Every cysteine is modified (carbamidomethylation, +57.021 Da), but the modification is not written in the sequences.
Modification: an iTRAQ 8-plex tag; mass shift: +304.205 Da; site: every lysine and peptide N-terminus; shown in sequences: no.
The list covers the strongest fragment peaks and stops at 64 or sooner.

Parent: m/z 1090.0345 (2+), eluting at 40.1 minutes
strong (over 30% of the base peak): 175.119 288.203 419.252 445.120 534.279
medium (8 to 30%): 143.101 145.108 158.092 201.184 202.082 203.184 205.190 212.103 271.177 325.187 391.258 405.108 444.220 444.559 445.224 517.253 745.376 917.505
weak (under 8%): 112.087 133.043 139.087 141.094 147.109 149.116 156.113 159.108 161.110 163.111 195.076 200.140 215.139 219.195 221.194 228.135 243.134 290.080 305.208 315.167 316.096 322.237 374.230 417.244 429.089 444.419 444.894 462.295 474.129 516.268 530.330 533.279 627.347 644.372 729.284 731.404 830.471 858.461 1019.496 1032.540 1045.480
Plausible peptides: {"NDPNLCEDSVSNLELR": 0.99}
Modifications: only the fixed ones
Precursor mass error: +0.7 ppm
Protein match: Kinetochore associated 1 (Kntc1, A0A8I6G9X6)
Residues whose order the peaks leave open: P3-N4, C6-E7
Identified fragments: 112.087 is Imm-R-NH3, 133.043 is Imm-C(cam), 158.092 is y1-NH3, 175.119 is y1, 200.140 is int. NL-CO, 202.082 is int. SN, 212.103 is int. PN, 215.139 is int. LE-CO, 228.135 is int. NL, 243.134 is int. LE, 271.177 is y2-NH3, 288.203 is y2, 290.080 is int. CE, 305.208 is cleaved tag, 315.167 is int. SNL, 325.187 is int. PNL, 391.258 is a1, 405.108 is int. CED, 417.244 is y3, 419.252 is b1, 516.268 is b2-H2O, 517.253 is b2-NH3, 530.330 is y4, 534.279 is b2, 627.347 is y5-NH3, 644.372 is y5, 729.284 is int. PNLCED, 731.404 is y6, 745.376 is b4, 830.471 is y7, 858.461 is b5, 917.505 is y8, 1032.540 is y9

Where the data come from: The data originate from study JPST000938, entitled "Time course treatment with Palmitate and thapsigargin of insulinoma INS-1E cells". organism=Rattus rattus. Experimental condition: material: INS-1E insulinoma cells; strain: INS-1E. Proteolysis: trypsin. MS instrument: LTQ Orbitrap Velos | fragmentation: HCD.